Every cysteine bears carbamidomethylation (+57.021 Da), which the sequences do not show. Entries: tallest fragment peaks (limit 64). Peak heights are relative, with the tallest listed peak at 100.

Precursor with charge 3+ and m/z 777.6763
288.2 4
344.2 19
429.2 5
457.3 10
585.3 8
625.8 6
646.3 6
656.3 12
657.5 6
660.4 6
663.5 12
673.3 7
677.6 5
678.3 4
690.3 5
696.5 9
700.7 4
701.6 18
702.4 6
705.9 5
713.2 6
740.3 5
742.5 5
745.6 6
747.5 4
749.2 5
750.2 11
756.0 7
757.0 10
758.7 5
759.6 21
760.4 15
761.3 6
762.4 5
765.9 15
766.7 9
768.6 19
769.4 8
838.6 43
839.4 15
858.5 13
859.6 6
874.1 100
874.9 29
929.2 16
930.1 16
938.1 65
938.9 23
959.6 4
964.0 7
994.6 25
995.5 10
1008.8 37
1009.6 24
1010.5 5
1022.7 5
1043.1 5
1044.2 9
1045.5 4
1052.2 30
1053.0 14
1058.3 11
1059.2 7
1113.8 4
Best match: DLDLQADCNCALESWHDIR - 90%
Modified residues: only the fixed ones
Chemical formula: C96H147N29O35S2
Precursor error: +0.6 ppm
Share of listed intensity explained: 45%
Cleavage: one end was not made by the enzyme
Residues whose order the peaks leave open: D1-L2, D7-N9, C10-E13, S14-D17, I18-R19
Peak labels:
288.2 4 y2+
344.2 19 b3+
429.2 5 ?
457.3 10 b4+
585.3 8 b5+
625.8 6 ?
646.3 6 ?
656.3 12 b6+
657.5 6 b6+ M+1
660.4 6 ?
663.5 12 y16+++
673.3 7 ?
677.6 5 ?
678.3 4 ?
690.3 5 ?
696.5 9 ?
700.7 4 ?
701.6 18 y17+++
702.4 6 ?
705.9 5 ?
713.2 6 ?
740.3 5 ?
742.5 5 ?
745.6 6 ?
747.5 4 ?
749.2 5 ?
750.2 11 ?
756.0 7 ?
757.0 10 ?
758.7 5 ?
759.6 21 b13++
760.4 15 ?
761.3 6 ?
762.4 5 ?
765.9 15 ?
766.7 9 ?
768.6 19 ?
769.4 8 ?
838.6 43 y13++
839.4 15 ?
858.5 13 ?
859.6 6 ?
874.1 100 y14++
874.9 29 ?
929.2 16 ?
930.1 16 ?
938.1 65 y15++
938.9 23 ?
959.6 4 ?
964.0 7 ?
994.6 25 y16++
995.5 10 ?
1008.8 37 ?
1009.6 24 ?
1010.5 5 ?
1022.7 5 b17++
1043.1 5 ?
1044.2 9 ?
1045.5 4 b9+
1052.2 30 y17++
1053.0 14 ?
1058.3 11 ?
1059.2 7 ?
1113.8 4 ?

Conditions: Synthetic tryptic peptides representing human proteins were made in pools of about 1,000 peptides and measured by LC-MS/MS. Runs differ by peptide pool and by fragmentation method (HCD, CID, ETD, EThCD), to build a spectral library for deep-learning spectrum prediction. Conditions of this sample: run type: standard; material: synthetic tryptic peptide pool. How were the spectra acquired? On Orbitrap Fusion ETD, using CID. Fragment m/z values are accurate only to about 0.5. Source: synthetic peptides.